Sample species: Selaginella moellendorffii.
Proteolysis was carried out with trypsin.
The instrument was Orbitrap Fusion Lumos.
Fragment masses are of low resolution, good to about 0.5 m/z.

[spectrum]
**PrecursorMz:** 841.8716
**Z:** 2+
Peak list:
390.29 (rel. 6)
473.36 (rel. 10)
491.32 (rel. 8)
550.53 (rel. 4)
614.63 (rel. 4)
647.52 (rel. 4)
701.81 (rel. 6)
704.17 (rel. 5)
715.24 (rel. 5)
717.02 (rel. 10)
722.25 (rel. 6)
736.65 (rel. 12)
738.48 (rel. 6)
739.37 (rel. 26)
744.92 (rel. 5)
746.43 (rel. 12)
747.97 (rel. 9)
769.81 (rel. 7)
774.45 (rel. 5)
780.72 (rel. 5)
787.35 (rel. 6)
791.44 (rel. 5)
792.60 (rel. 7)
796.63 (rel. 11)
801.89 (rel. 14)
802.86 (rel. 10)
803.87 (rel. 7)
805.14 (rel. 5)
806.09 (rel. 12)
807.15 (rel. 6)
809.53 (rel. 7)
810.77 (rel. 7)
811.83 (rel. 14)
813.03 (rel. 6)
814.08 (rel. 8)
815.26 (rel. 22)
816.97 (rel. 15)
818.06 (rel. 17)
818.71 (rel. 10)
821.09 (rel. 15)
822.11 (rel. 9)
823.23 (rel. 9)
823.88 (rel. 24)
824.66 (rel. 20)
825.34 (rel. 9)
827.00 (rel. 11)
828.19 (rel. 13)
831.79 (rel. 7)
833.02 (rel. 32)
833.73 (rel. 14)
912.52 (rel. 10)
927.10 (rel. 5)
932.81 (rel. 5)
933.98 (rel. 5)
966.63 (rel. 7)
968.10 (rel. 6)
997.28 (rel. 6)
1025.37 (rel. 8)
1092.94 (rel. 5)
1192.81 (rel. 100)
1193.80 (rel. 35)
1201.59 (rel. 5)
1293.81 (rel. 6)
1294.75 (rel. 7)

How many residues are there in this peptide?
17 residues.

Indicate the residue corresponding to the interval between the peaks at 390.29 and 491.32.
Gap: 101.03 | Match: threonine (T) | Residue mass: 101.05

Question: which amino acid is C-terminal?
K, lysine.

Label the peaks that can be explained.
{"y6": 550.53, "y8 +GE": 736.65, "y10 +ET": 966.63, "y12 +PE": 1192.81, "y13 +T": 1293.81, "y13++": 647.52, "y15++ +SN": 747.97, "b4": 390.29, "b5 +T": 491.32, "b5-H2O": 473.36, "precursor-H2O++": 833.02, "y12 13C": 1193.80}

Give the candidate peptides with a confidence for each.
TSSNTPEETGESSASAK, almost certain

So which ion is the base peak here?
m/z 1192.81 = y12; the last 12 residues (PEETGESSASAK), charge 1+.